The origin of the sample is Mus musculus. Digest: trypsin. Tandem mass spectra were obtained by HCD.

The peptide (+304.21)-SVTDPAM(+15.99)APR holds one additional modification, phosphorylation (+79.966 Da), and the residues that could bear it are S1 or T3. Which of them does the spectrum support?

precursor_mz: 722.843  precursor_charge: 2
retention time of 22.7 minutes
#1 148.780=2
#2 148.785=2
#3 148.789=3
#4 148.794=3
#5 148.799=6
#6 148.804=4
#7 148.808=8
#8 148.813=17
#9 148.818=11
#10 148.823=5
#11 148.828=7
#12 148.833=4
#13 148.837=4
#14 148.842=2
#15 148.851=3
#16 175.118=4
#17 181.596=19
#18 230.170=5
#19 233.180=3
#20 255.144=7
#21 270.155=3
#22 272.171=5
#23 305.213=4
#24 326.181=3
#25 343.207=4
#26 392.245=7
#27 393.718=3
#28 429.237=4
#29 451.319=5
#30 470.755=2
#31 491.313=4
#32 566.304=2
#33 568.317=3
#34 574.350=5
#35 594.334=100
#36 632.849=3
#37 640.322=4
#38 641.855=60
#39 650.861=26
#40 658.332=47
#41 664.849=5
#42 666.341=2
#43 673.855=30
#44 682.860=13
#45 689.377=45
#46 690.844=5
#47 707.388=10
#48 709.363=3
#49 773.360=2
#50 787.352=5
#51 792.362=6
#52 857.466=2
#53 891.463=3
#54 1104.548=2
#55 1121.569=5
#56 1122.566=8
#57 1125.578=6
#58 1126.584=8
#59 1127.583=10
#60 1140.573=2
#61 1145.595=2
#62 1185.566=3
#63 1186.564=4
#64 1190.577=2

T3 is the modified position, so the peptide reads (+304.21)-SVT(+79.97)DPAM(+15.99)APR. Putting the modification on T3 matches b1 at 392.245 and b2 at 491.313; putting it on S1 does not.

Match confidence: 0.99
Labelled peaks:
y6-CH4SO: 594.334
y6: 658.332
b4-H3PO4: 689.377
p-H3PO4²⁺: 673.855
y2-NH3: 255.144
b1: 392.245
y2: 272.171
b3-H3PO4: 574.350
b4: 787.352
p-CH4SO²⁺: 690.844
y1: 175.118
b2: 491.313
y3: 343.207
tag ion: 305.213
y3-NH3: 326.181
y7-CH4SO: 709.363
y7: 773.360
b6-H3PO4: 857.466